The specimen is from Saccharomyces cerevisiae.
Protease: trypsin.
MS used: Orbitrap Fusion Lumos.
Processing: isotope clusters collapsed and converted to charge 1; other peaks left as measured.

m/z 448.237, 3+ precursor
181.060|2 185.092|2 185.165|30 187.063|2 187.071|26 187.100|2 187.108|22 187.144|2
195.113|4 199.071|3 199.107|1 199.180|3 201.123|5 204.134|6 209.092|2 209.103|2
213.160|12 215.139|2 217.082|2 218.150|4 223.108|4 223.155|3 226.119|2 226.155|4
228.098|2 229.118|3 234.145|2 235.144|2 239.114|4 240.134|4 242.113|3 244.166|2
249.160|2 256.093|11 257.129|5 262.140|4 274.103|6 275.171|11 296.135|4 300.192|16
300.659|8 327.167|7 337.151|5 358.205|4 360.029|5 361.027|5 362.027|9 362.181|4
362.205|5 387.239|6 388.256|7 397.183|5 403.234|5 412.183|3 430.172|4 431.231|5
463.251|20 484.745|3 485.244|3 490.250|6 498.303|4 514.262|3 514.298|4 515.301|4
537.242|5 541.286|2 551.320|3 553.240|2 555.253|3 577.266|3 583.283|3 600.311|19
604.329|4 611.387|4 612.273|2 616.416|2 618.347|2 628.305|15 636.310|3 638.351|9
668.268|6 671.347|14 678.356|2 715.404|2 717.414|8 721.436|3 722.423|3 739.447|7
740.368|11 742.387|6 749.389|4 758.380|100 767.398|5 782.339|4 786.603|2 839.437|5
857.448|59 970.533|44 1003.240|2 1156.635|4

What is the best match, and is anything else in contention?
GESVLVSAHTSAGK
Probability correct: 0.99
Other possibilities: none close

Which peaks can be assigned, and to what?
204.134 [y2 +GK], 275.171 [y3 +A], 362.205 [y4 +S], 463.251 [y5 +T], 600.311 [y6 +H], 300.659 [y6++], 671.347 [y7 +A], 758.380 [y8 +S], 857.448 [y9 +V], 970.533 [y10 +L], 1156.635 [y12 +SV], 187.071 [b2 +GE], 274.103 [b3 +S], 187.108 [y2-NH3], 583.283 [y6-NH3], 740.368 [y8-H2O], 839.437 [y9-H2O], 256.093 [b3-H2O], 185.165 [int. VL-CO], 199.071 [int. ES-H2O], 209.103 [int. AH], 213.160 [int. VL], 217.082 [int. ES], 239.114 [int. HT], 296.135 [int. SAH], 300.192 [int. SVL], 397.183 [int. SAHT]

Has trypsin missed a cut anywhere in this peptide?
No site was missed.